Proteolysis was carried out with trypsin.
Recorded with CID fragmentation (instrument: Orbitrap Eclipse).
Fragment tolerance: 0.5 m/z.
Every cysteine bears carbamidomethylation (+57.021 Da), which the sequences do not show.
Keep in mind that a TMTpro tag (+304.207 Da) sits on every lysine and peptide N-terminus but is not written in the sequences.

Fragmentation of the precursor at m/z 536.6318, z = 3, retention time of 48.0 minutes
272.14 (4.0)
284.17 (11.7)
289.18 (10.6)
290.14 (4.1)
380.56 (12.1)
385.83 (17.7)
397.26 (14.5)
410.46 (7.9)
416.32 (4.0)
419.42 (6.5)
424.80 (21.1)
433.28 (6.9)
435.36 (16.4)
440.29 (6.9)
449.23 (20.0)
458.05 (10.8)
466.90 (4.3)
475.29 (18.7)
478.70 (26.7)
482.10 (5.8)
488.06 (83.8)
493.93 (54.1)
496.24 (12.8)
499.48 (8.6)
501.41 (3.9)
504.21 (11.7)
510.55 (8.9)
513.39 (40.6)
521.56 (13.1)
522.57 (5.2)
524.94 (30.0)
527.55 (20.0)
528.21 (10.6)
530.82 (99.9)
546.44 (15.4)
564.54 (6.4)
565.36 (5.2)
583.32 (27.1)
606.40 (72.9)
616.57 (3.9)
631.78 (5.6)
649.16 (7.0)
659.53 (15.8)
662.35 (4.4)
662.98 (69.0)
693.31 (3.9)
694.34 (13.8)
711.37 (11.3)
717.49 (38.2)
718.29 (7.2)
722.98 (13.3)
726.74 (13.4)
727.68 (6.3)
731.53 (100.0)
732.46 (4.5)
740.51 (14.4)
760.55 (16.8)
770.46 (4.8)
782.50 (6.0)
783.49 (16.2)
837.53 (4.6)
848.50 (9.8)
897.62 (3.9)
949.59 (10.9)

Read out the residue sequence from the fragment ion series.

At charge 3+, a precursor m/z of 536.6318 gives a neutral mass of 1606.874 Da.

y ladder (C-terminus first), start = water + proton (19.018):
y2 284.17: +265.15 = tentatively H + Q, order unknown
y3 397.26: +113.09 = L/I
y(n) 583.32: +186.06 = tentatively W, or A + D, or E + G, or S + V, order unknown
y(n) 711.37: +128.05 = Q
y(n) 848.50: +137.13 = H
y(n) 949.59: +101.09 = T
Gap from the last y ion to MH+: 658.29 = residues not identified by this step

b series, N-terminal end first, starting from the mass of a proton (1.007):
b1 433.28: +432.27 = Q with the terminal +304.21
b2 546.44: +113.16 = L/I
b3 659.53: +113.09 = L/I
b4 760.55: +101.02 = T
b5 897.62: +137.07 = H

The steps fix QLLTHQ{186.06}L{265.15}, where a mass stands for residues that they leave open. Mass does not tell L from I, so L stands for either.

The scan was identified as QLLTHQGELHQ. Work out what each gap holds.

186.06 = GE (calculated 186.064)
265.15 = HQ (calculated 265.117)
Calculated mass 1606.875 Da; observed 1606.874 Da.

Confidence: almost certain, 99%
Peak labels: 284.17 y2, 397.26 y3, 424.80 y7^2, 433.28 b1, 440.29 b5-18^2, 449.23 b5^2, 475.29 y8^2, 488.06 b10^3, 513.39 b6^2, 530.82 p-18^3, 546.44 b2, 583.32 y5, 606.40 b8^2, 659.53 b3, 662.98 b9^2, 694.34 y6-17, 711.37 y6, 731.53 b10^2, 760.55 b4, 848.50 y7, 897.62 b5, 949.59 y8